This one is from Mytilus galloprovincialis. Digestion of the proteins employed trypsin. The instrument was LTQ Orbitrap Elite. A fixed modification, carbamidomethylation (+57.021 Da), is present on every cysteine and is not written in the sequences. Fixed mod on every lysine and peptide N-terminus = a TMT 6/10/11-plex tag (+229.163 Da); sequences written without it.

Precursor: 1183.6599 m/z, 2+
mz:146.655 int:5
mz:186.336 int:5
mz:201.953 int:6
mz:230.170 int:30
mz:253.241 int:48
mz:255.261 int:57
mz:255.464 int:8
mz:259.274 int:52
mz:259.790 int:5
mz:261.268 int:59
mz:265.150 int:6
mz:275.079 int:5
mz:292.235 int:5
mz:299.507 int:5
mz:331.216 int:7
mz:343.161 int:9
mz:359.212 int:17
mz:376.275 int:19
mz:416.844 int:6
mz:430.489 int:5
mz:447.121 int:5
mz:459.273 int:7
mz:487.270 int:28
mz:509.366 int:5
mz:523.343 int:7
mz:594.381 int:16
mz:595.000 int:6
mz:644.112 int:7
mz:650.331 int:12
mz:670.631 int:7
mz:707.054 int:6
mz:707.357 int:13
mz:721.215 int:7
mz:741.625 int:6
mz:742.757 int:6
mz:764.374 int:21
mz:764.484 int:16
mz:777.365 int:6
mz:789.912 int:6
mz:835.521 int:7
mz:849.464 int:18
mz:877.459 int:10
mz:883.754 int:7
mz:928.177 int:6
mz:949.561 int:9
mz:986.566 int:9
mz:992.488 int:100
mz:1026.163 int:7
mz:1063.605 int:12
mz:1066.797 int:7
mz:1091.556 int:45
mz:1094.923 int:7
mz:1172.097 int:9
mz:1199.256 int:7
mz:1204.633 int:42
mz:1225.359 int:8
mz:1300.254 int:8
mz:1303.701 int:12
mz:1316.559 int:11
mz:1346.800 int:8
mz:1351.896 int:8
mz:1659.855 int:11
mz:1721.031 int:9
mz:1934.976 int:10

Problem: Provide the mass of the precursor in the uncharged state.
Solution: The neutral mass is 2365.305 Da, from (m/z − 1.00728) × 2.

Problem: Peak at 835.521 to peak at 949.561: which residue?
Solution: Observed difference: 114.040. Matching residue: asparagine (N). Residue mass: 114.043.

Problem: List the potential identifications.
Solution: {"EQYGGIDVLVNNAGIAFK": "almost certain"}

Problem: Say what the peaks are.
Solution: 992.488 (b7), 1091.556 (b8), 1204.633 (b9), 230.170 (intact tag), 487.270 (b2), 764.374 (b5), 376.275 (y1), 849.464 (a6), 359.212 (b1), 764.484 (y5), 594.381 (y3), 707.357 (b4), 1303.701 (b10), 1063.605 (y8), 650.331 (b3), 1659.855 (b14), 877.459 (b6), 343.161 (int. GGID), 949.561 (y7), 331.216 (a1), 459.273 (a2), 835.521 (y6), 523.343 (y2)

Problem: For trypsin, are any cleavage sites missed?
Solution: None.

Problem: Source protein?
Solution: carbonyl reductase (NADPH) (MGAL_10B076984, A0A8B6HLT3), residues 274 to 291 (not unique: other genes encoding it, 3).

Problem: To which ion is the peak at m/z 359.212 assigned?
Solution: The peak at m/z 359.212 belongs to b1, i.e. the first residue (E), charge 1+.